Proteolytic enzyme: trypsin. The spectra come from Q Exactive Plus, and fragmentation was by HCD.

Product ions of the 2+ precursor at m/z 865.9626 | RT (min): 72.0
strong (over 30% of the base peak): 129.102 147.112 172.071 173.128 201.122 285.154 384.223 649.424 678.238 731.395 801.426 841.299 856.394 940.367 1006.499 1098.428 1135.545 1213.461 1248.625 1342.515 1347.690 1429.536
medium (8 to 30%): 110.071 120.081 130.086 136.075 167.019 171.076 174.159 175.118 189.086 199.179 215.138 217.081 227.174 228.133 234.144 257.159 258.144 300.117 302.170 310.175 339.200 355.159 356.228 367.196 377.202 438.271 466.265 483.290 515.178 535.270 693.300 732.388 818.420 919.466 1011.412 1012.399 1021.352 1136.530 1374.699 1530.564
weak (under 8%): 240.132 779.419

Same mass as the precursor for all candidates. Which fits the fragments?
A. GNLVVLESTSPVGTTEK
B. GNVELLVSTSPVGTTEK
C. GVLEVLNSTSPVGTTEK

Final answer: A, GNLVVLESTSPVGTTEK. Count of matched b and y ions: 14 for A, 8 for B and 7 for C.

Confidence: firm
Identified fragments: 285.154 [b3] | 1248.625 [y12] | 1347.690 [y13] | 1135.545 [y11] | 129.102 [y1-H2O] | 1006.499 [y10] | 731.395 [y7] | 384.223 [b4] | 172.071 [b2] | 147.112 [y1] | 818.420 [y8] | 919.466 [y9] | 535.270 [y5] | 483.290 [b5] | 257.159 [a3] | 367.196 [b4-NH3] | 356.228 [a4] | 130.086 [y1-NH3] | 466.265 [b5-NH3] | 258.144 [y2-H2O] | 377.202 [y3]